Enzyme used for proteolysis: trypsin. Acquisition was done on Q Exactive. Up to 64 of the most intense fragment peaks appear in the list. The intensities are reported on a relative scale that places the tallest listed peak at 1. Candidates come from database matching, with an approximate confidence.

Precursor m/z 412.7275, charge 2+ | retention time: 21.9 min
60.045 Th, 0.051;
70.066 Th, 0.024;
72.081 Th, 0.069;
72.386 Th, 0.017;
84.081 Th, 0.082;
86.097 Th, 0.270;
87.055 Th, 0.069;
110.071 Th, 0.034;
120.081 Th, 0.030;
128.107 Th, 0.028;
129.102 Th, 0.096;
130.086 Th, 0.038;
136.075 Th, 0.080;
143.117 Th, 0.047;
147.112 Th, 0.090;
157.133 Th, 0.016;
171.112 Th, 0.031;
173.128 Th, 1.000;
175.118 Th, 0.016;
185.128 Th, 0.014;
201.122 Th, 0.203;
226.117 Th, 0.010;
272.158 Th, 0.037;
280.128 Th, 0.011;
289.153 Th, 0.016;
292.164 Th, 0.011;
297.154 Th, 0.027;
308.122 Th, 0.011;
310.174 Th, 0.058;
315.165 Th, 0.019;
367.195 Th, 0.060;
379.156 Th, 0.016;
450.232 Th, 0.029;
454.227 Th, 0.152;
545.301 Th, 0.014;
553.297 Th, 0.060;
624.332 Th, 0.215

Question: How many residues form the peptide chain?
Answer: 8 residues long.

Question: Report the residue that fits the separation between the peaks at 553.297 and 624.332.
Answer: The match is alanine (A): gap 71.035, residue mass 71.037.

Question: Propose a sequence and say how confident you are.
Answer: SLAVSGYK
How sure: high

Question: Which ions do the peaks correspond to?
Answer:
mz,ion
60.05,a1
72.08,imm. V
84.08,imm. K-17
86.10,imm. L/I
129.10,y1-18
130.09,y1-17
136.08,imm. Y
143.12,internal AV-28
147.11,y1
157.13,internal LA-28
171.11,internal AV
173.13,a2
185.13,internal LA
201.12,b2
272.16,b3
292.16,y2-18
308.12,internal SGY
310.17,y2
315.17,internal AVSG
367.20,y3
454.23,y4
553.30,y5
624.33,y6